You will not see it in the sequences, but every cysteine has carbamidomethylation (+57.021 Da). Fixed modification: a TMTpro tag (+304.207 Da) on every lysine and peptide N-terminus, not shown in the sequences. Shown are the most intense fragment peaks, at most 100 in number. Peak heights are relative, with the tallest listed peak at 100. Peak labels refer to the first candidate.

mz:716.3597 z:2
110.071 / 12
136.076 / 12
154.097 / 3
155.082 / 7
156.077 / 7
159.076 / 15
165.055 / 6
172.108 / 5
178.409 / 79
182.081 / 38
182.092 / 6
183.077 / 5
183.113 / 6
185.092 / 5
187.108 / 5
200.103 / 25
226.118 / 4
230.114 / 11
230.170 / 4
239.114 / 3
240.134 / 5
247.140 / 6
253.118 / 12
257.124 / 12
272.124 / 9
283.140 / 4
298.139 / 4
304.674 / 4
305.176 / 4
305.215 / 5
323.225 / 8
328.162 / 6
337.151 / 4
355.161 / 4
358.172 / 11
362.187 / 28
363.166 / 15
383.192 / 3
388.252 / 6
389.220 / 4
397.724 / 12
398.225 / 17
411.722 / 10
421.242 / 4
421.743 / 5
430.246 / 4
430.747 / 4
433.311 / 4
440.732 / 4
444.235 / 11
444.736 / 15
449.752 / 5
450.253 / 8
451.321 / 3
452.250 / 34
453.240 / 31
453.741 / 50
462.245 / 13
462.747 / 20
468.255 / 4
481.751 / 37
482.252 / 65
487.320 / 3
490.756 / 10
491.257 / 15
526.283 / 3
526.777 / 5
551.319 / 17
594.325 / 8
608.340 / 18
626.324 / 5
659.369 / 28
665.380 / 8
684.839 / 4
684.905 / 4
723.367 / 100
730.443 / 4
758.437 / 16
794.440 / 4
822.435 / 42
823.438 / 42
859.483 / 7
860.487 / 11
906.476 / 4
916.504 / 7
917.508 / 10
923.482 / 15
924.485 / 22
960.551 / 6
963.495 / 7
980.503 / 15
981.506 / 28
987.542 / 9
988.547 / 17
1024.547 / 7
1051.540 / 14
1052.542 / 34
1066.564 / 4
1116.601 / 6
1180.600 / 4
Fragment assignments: 182.081 y1 +Y; 253.118 y2 +A; 452.250 b1 +M[Oxidation]; 551.319 b2 +V; 608.340 b3 +G; 723.367 b4 +D; 822.435 b5 +V; 923.482 b6 +T; 980.503 b7 +G; 1051.540 b8 +A; 363.166 y3-18; 487.320 b2-64; 659.369 b4-64; 758.437 b5-64; 859.483 b6-64; 916.504 b7-64; 987.542 b8-64; 794.440 a5; 230.114 int TGA; 257.124 int GAQ; 272.124 int VGD; 328.162 int GAQA; 358.172 int TGAQ; 136.076 immonium Y; 305.215 whole tag; 823.438 b5 M+1
ID: M[Oxidation]VGDVTGAQAY
Confidence in the match: 99%
Modifications: oxidation on M1
Elemental formula: C55[13C]7H99N13[15N]2O21S
Calculated mass: 1430.7036 Da
Matched intensity: 38%
Peptide ends: one end was not made by the enzyme
Order taken from the database: none

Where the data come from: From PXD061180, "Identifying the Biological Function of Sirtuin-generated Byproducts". organism=Homo sapiens. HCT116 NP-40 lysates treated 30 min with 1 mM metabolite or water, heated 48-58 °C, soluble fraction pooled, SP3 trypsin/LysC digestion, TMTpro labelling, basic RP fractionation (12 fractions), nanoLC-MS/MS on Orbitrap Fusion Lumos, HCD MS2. Sample details: strain: HCT116; material: cell lysate; extract: soluble fraction after 48-58 °C heat gradient; multiplexed treatments: water control, O-acetyl-ADP-ribose, ADP-ribose, nicotinamide, NAD, AMP (1 mM each). Proteins were cut into peptides with trypsin. The measurements used Orbitrap Fusion Lumos as the mass spectrometer and HCD for fragmentation.